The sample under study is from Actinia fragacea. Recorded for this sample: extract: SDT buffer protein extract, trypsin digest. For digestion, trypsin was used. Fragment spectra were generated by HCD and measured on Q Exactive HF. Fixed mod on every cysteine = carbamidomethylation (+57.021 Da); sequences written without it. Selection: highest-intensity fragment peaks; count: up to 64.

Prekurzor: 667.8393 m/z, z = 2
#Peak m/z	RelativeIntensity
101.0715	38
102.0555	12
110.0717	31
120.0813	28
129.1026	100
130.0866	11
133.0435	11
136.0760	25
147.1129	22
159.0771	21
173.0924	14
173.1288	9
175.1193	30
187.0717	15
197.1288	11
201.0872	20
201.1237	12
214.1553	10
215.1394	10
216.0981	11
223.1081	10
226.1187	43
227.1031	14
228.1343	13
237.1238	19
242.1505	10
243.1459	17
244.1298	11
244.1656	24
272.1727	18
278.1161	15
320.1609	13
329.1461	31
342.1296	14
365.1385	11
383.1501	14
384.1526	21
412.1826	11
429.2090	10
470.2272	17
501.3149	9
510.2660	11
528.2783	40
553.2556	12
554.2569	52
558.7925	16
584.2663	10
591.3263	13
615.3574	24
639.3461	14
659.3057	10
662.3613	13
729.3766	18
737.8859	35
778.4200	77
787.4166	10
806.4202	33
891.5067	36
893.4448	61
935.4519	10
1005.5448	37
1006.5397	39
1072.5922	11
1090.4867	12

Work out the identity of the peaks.
y1 +R 175.12
y2 +P 272.17
y5 +FTA 591.33
y6 +A 662.36
y8 +GS 806.42
y9 +S 893.44
y10 +L 1006.54
b2 +AE 201.09
b3 +Q 329.15
y11-H2O++ 558.79
a2 173.09
internal GSA 216.10
internal AFT 320.16
imm(Q) 101.07
imm(E) 102.06
imm(F) 120.08

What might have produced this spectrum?
AEQLSGSAFTAPR
Match probability: 99%